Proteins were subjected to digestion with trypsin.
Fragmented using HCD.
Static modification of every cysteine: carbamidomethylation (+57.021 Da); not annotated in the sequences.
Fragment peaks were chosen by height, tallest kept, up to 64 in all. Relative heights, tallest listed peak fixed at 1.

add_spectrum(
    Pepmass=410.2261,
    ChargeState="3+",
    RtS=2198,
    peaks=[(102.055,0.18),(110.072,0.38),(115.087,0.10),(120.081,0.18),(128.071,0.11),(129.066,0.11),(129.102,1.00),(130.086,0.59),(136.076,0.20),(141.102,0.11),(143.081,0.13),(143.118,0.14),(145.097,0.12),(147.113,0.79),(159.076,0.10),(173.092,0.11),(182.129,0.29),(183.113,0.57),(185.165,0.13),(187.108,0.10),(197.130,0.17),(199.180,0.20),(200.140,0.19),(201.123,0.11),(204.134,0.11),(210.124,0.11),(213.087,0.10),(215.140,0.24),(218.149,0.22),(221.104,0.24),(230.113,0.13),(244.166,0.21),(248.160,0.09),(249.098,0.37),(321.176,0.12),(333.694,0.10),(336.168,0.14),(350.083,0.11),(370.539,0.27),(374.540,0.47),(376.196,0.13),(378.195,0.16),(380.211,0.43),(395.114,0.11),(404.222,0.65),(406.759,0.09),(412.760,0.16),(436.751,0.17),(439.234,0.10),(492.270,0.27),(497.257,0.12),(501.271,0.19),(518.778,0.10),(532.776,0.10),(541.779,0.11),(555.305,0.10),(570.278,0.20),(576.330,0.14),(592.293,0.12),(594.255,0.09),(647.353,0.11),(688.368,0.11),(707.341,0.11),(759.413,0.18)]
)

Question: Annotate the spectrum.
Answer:
147.113 → y_1
218.149 → y_2
688.368 → y_6
759.413 → y_7
380.211 → y_7 2+
436.751 → y_8 2+
501.271 → y_9 2+
541.779 → b_10 2+
129.102 → y_1-H2O
130.086 → y_1-NH3
201.123 → y_2-NH3
492.270 → y_9-H2O 2+
210.124 → b_2-H2O
497.257 → b_9-H2O 2+
532.776 → b_10-H2O 2+
200.140 → a_2
404.222 → parent-H2O 3+
102.055 → imm E

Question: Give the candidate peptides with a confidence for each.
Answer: QVEIAQREGAK - very high

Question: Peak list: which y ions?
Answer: y1, y2, y6, y7, y8 and y9.

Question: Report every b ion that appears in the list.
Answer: b10.